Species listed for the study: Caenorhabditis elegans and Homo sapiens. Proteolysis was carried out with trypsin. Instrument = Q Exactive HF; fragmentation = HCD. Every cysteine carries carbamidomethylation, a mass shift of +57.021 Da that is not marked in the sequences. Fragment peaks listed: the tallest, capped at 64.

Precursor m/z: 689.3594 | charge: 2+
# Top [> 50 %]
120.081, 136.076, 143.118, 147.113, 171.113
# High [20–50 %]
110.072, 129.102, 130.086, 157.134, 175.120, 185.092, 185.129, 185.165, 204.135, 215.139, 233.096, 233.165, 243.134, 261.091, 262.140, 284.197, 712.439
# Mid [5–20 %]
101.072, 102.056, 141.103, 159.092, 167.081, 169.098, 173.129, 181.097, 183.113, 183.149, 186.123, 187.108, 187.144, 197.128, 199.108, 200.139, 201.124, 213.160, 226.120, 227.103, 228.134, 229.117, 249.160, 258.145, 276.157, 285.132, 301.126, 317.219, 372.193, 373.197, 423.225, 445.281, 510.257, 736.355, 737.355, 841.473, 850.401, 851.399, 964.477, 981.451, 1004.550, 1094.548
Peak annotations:
| m/z | ion |
|---|---|
| 147.11 | y1 +K |
| 445.28 | y4 +NAL |
| 712.44 | y7 +GPI |
| 841.47 | y8 +E |
| 1004.55 | y9 +Y |
| 261.09 | b2 +EM |
| 129.10 | y1-H2O |
| 130.09 | y1-NH3 |
| 102.06 | a1 |
| 233.10 | a2 |
| 136.08 | immonium Y |
Proposed peptide: EMLYEGPINALK (confident)
Mods: none
Theoretical neutral mass: 1376.7010 Da
Precursor mass error: +2.4 ppm
Share of listed intensity explained: 25%
Organism: Caenorhabditis elegans